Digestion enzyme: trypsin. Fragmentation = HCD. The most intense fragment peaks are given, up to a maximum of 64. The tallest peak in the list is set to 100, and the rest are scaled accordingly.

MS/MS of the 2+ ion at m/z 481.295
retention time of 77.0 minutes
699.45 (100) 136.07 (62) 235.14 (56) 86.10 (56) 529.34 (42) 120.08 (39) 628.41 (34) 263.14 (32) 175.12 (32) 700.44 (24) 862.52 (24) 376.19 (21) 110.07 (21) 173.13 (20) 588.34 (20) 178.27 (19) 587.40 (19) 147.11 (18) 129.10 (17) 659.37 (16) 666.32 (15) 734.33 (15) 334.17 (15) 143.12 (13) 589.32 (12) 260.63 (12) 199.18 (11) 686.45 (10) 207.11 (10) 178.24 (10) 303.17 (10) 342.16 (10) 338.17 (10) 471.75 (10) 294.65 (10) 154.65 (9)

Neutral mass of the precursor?
It is 960.575 Da, since (m/z − 1.00728) × 2 gives that value.

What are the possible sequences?
VYAVILQR 99%

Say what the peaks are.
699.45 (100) [y6] 136.07 (62) [imm Y] 235.14 (56) [a2] 86.10 (56) [imm L/I] 529.34 (42) [y4] 120.08 (39) [?] 628.41 (34) [y5] 263.14 (32) [b2] 175.12 (32) [y1] 700.44 (24) [?] 862.52 (24) [y7] 376.19 (21) [?] 110.07 (21) [?] 173.13 (20) [?] 588.34 (20) [?] 178.27 (19) [?] 587.40 (19) [?] 147.11 (18) [?] 129.10 (17) [?] 659.37 (16) [?] 666.32 (15) [?] 734.33 (15) [?] 334.17 (15) [b3] 143.12 (13) [?] 589.32 (12) [?] 260.63 (12) [?] 199.18 (11) [?] 686.45 (10) [?] 207.11 (10) [?] 178.24 (10) [?] 303.17 (10) [y2] 342.16 (10) [?] 338.17 (10) [?] 471.75 (10) [?] 294.65 (10) [?] 154.65 (9) [?]

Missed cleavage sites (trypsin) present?
None were missed.

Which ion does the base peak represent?
m/z 699.45 is labelled y6, which refers to the last 6 residues (AVILQR), charge 1+.

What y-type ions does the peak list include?
y1, y2, y4, y5, y6 and y7.